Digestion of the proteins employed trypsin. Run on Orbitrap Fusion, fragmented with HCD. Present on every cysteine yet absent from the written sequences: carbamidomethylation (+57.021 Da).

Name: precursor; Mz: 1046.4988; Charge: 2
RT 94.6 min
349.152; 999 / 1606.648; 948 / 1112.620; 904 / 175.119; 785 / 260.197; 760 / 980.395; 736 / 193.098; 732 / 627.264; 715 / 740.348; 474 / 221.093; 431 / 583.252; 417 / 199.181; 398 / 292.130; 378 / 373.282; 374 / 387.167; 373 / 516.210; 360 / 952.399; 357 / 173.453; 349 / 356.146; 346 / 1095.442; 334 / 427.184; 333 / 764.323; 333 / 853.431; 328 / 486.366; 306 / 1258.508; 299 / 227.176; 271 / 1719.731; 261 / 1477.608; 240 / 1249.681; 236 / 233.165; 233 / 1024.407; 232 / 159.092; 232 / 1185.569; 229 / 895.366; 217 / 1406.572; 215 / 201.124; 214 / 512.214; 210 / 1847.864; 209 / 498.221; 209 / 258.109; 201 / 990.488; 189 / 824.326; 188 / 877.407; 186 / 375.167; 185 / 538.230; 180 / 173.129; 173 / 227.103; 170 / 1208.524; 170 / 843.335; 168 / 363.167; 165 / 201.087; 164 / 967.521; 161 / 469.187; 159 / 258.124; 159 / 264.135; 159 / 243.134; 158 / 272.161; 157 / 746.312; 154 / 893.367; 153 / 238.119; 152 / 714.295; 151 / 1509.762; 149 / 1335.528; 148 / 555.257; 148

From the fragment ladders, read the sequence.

The neutral mass is 2090.983 Da for the 2+ precursor at m/z 1046.4988.

Stepping through the y ions from the C-terminus, beginning from water plus a proton (19.018):
y2 260.197: +241.179 = a gap (could be K + L/I, in either order)
y3 373.282: +113.085 = L/I
y4 486.366: +113.084 = L/I
y ion 1112.620: +626.254 = an unassigned stretch
y ion 1249.681: +137.061 = H
y ion 1509.762: +260.081 = a gap (could be E + M, in either order)
Interval from the last y ion to the full peptide (MH+): 582.23 = an unassigned stretch

b ladder (N-terminus first), start = proton (1.007):
b2 221.093: +220.086 = a gap (could be G + Y, in either order)
b3 349.152: +128.059 = Q
b4 512.214: +163.062 = Y
b5 583.252: +71.038 = A
b6 714.295: +131.043 = M
b7 843.335: +129.040 = E
b8 980.395: +137.060 = H
b ion 1335.528: +355.133 = an unassigned stretch
b ion 1406.572: +71.044 = A
b ion 1477.608: +71.036 = A
b ion 1606.648: +129.040 = E
b ion 1719.731: +113.083 = L/I
End of the b ladder to MH+ - H2O: 354.25 = an unassigned stretch

What the steps support is [gap 220.086]QYAMEH[gap 355.133]AAELL[gap 241.179]; they leave the rest open. Leu and Ile weigh the same, so both are written L.

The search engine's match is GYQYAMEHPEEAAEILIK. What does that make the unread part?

- GY: calculated 220.085, observed 220.086
- PEE: calculated 355.138, observed 355.133
- IK: calculated 241.179, observed 241.179
Calculated mass 2090.998 Da; observed 2090.983 Da.

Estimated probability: 90%
Matched peaks:
193.098 a(2)
199.181 IL-CO internal
201.087 EA internal
221.093 b(2)
227.103 PE internal
227.176 IL internal
243.134 EI internal
260.197 y(2)
264.135 YQ-CO internal
292.130 YQ internal
349.152 b(3)
356.146 PEE internal
363.167 QYA internal
373.282 y(3)
427.184 PEEA internal
469.187 AMEH internal
486.366 y(4)
498.221 PEEAA internal
512.214 b(4)
555.257 a(5)
583.252 b(5)
627.264 PEEAAE internal
714.295 b(6)
843.335 b(7)
952.399 a(8)
980.395 b(8)
1112.620 y(10)
1249.681 y(11)
1335.528 b(11)
1406.572 b(12)
1477.608 b(13)
1509.762 y(13)
1606.648 b(14)
1719.731 b(15)